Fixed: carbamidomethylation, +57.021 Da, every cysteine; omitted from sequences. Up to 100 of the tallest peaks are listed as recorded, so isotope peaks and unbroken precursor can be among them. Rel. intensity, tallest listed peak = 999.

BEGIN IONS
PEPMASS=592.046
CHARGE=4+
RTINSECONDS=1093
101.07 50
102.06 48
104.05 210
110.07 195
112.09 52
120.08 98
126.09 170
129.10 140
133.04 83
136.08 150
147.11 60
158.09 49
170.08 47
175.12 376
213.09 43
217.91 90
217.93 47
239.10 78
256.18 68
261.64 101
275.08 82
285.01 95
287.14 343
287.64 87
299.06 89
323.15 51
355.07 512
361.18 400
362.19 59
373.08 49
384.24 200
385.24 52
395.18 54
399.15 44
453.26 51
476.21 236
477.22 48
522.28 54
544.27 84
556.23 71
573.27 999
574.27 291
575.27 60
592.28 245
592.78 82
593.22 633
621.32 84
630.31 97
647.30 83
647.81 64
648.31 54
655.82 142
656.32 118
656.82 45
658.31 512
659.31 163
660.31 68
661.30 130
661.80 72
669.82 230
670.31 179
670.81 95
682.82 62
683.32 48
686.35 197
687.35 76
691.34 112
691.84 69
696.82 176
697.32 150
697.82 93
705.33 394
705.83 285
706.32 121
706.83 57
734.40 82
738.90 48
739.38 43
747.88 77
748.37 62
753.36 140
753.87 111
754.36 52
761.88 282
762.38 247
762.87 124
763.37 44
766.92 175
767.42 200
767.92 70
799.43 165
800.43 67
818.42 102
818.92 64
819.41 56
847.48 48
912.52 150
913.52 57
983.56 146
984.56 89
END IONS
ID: RVQCNMGAK[+86.0004]NHAIILPDADR
Match confidence: firm, 99%
Modifications: malonylation on K9 | Calculated mass: 2364.1427 Da | Explained intensity: 44% | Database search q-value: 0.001 | Neutral mass: 2364.155 Da | Order not shown by the fragments: R1-V2, G7-H11, A18-D19
Fragment matches: 175.12 is y1; 361.18 is y3; 476.21 is y4; 573.27 is y5; 287.14 is y5^2+; 686.35 is y6; 799.43 is y7; 912.52 is y8; 983.56 is y9; 256.18 is b2; 384.24 is b3; 544.27 is b4; 658.31 is b5; 395.18 is b6^2+; 158.09 is y1-NH3; 556.23 is y5-NH3; 120.08 is b2-NH3^2+; 630.31 is a5; 213.09 is int(PD); 275.08 is int(CN); 323.15 is int(NHA); 399.15 is int(PDAD); 101.07 is Imm-Q; 104.05 is Imm-M; 110.07 is Imm-H; 112.09 is Imm-R-NH3; 133.04 is Imm-C(cam); 287.64 is y5^2+ M+1; 362.19 is y3 M+1; 385.24 is b3 M+1; 477.22 is y4 M+1; 574.27 is y5 M+1; 575.27 is y5 M+2; 659.31 is b5 M+1; 687.35 is y6 M+1; 800.43 is y7 M+1; 913.52 is y8 M+1; 984.56 is y9 M+1

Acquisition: The sample was obtained from Zea mays. Qualitative survey of lysine malonylation in maize young leaves. Leaf protein pooled from three plants was digested, fractionated and enriched with an anti-malonyllysine antibody, then analysed by LC-MS/MS to map malonylation sites; there is no comparison between conditions. Urea extraction of leaf protein, TCA precipitation, trypsin digestion, high-pH reversed-phase fractionation, anti-malonyllysine antibody enrichment; EASY-nLC 1000 nanoLC with Q Exactive Plus, data-dependent MS/MS. Sample conditions: strain: Qingnong-11; material: young leaves; time: four-leaf stage; setting: greenhouse, 25 °C; extract: anti-malonyllysine antibody enrichment of tryptic peptides. Protease used: trypsin. Setup: Q Exactive Plus, HCD.